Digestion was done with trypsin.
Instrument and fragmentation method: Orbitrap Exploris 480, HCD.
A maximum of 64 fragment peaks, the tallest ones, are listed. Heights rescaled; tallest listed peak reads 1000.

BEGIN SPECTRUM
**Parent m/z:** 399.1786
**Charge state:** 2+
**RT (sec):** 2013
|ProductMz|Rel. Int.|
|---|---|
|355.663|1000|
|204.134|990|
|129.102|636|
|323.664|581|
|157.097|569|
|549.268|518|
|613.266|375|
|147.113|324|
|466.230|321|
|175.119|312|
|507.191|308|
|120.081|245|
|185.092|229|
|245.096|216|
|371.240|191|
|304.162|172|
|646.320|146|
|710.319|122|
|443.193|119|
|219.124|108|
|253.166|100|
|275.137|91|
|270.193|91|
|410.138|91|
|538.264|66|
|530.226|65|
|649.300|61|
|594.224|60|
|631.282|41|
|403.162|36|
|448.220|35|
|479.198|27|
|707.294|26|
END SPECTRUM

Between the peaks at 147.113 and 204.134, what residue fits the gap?
Taking the difference yields 57.021, in agreement with glycine (G), residue mass 57.021.

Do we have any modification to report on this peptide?
Yes. Modification(s): oxidation on M3.

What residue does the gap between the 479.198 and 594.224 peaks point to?
A difference of 115.026 is observed; it matches aspartate (D), residue mass 115.027.

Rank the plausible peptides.
1) SPM(+15.99)FDGK | 0.99

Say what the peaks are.
Imm-F = 120.081 | y1-H2O = 129.102 | y1 = 147.113 | a2 = 157.097 | b2 = 185.092 | y2 = 204.134 | internal-PM(+15.99) = 245.096 | y6-CH4SO++ = 323.664 | y6++ = 355.663 | internal-M(+15.99)FD = 410.138 | y4-H2O = 448.220 | y4 = 466.230 | b4 = 479.198 | internal-PM(+15.99)FD = 507.191 | b5-CH4SO = 530.226 | y5-CH4SO = 549.268 | b5 = 594.224 | y5 = 613.266 | y6-CH4SO = 646.320 | y6 = 710.319

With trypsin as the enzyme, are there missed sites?
It has none.

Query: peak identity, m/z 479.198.
The peak at m/z 479.198 is b4: the first 4 residues (SPMF), charge 1+.